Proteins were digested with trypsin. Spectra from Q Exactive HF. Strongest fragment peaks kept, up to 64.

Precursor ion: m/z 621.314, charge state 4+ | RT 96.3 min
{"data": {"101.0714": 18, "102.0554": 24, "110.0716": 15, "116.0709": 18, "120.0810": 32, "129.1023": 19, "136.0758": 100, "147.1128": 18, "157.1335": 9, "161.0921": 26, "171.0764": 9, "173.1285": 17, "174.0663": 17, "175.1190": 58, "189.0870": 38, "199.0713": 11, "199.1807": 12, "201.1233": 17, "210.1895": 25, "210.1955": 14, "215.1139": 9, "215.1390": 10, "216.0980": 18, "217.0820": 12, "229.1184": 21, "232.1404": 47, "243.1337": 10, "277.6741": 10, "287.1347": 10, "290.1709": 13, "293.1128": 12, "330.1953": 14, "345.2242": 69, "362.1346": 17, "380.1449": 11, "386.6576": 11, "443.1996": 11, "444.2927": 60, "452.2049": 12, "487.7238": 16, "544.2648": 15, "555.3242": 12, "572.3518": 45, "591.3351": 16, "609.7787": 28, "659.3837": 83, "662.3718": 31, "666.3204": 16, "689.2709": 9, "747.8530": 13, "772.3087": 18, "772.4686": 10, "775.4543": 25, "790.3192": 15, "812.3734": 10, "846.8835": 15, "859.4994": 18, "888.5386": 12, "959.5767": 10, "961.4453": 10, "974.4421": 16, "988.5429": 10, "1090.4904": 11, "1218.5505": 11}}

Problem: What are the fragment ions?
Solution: 175.1190 y1 +R | 232.1404 y2 +G | 345.2242 y3 +L | 444.2927 y4 +V | 572.3518 y5 +Q | 659.3837 y6 +S | 330.1953 y6++ | 772.4686 y7 +L | 859.4994 y8 +S | 988.5429 y9 +E | 189.0870 b2 +TS | 961.4453 b9 | 1090.4904 b10 +E | 1218.5505 b11 +Q | 609.7787 b11++ | 666.3204 b12++ +L | 747.8530 b13++ +Y | 812.3734 b14++ +E | 215.1139 y2-NH3 | 555.3242 y5-NH3 | 171.0764 b2-H2O | 846.8835 b15-H2O++ | 161.0921 a2 | 173.1285 int. SL-CO | 199.0713 int. SE-H2O | 201.1233 int. SL | 215.1390 int. EL-CO | 216.0980 int. SQ | 217.0820 int. SE | 243.1337 int. EL | 293.1128 int. YE | 362.1346 int. YES-H2O | 380.1449 int. YES | 101.0714 Imm-Q | 102.0554 Imm-E | 136.0758 Imm-Y

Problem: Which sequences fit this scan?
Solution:
* TSGSEKEELEQLYESLSQVLGR 99%

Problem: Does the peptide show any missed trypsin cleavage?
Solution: 1, on the C-terminal side of K6.